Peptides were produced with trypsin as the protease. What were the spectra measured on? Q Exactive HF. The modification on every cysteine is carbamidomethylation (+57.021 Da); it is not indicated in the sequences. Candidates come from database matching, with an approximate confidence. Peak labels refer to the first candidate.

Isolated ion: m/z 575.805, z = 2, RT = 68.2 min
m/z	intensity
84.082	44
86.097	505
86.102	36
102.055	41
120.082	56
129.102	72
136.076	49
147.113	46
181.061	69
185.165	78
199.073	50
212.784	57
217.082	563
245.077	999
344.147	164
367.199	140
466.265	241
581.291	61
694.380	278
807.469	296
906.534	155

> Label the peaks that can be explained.
84.08 = K-NH3 immonium | 86.10 = L/I immonium | 102.06 = E immonium | 129.10 = y1-H2O | 136.08 = Y immonium | 147.11 = y1 | 217.08 = a2 | 245.08 = b2 | 344.15 = b3 | 367.20 = y3 | 466.27 = y4 | 581.29 = y5 | 694.38 = y6 | 807.47 = y7 | 906.53 = y8

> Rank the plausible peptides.
DEVLLDVGYK
Probability: 0.99

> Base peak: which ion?
m/z 245.077 is labelled b2, which refers to the first 2 residues (DE), charge 1+.

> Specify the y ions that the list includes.
y1, y3, y4, y5, y6, y7 and y8.

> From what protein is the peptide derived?
Small ribosomal subunit protein bS1 (rpsA, A0A147FBD4, Microbacterium testaceum), residues 51 to 60; number of other genes with the same peptide: 2.

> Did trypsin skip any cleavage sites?
Missed cleavages: none.